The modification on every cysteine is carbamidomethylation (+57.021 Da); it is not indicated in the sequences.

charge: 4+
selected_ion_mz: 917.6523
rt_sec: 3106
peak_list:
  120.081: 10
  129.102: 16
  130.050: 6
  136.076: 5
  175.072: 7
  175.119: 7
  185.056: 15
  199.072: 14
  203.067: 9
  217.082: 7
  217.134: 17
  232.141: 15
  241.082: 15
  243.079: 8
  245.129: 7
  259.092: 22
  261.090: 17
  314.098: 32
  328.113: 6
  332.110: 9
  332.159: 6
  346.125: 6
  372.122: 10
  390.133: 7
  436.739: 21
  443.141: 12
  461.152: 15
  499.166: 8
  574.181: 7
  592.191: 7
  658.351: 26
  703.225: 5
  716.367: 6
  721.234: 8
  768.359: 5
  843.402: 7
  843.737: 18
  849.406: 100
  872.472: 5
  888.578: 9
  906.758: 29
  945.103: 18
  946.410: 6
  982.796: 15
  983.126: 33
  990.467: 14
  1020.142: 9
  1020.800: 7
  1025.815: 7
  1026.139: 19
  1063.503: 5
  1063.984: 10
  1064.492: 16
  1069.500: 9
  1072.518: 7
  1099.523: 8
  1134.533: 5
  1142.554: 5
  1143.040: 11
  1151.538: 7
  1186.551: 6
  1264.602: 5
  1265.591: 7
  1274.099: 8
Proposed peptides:
* DSEEMEIDGDPFSAFGFSMNGYPRDRNSVGPSR isolated at M+1: 90%
Chemical formula: C155H228N44O56S2
Monoisotopic mass: 3665.5787 Da
Bond coverage: 13 of 32
Source protein: DnaJ homolog subfamily B member 4 (DNAJB4, Q9UDY4)
Residues: 121-153
Neutral mass: 3666.580 Da (M+1 peak)
Order taken from the database: D1-S2, G9-D10, P11-F12, S13-A14, F15-D25, N27-S32
Fragment annotation:
| m/z | ion |
|---|---|
| 120.08 | immonium F |
| 136.08 | immonium Y |
| 175.07 | a2 |
| 175.12 | y1 |
| 185.06 | b2-H2O |
| 199.07 | internal SE-H2O |
| 203.07 | b2 |
| 217.08 | internal SE |
| 241.08 | internal EE-H2O |
| 243.08 | internal EM-H2O |
| 245.13 | y2-NH3 |
| 259.09 | internal EE |
| 261.09 | internal EM |
| 314.10 | b3-H2O |
| 328.11 | internal SEE-H2O |
| 332.11 | b3 |
| 332.16 | internal PFS |
| 346.13 | internal SEE |
| 372.12 | internal EEM-H2O |
| 390.13 | internal EEM |
| 436.74 | y8²⁺ |
| 443.14 | b4-H2O |
| 461.15 | b4 |
| 574.18 | b5-H2O |
| 592.19 | b5 |
| 703.23 | b6-H2O |
| 716.37 | y7 |
| 721.23 | b6 |
| 849.41 | y23³⁺ |
| 872.47 | y8 |
| 906.76 | y25³⁺ |
| 945.10 | y26³⁺ |
| 982.80 | y27³⁺ |
| 983.13 | y27³⁺ iso1 |
| 990.47 | y18-NH3²⁺ |
| 1025.82 | y28³⁺ |
| 1063.50 | y19-H2O²⁺ |
| 1063.98 | y19-NH3²⁺ |
| 1064.49 | y19-NH3²⁺ iso1 |
| 1069.50 | y29³⁺ |
| 1072.52 | y19²⁺ |
| 1099.52 | y20-NH3²⁺ |
| 1142.55 | y21-H2O²⁺ |
| 1143.04 | y21-NH3²⁺ |
| 1151.54 | y21²⁺ |
| 1264.60 | y23-H2O²⁺ |

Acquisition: Sample origin: Homo sapiens. Proteins were proteolysed with trypsin. Fragment ions were generated by HCD.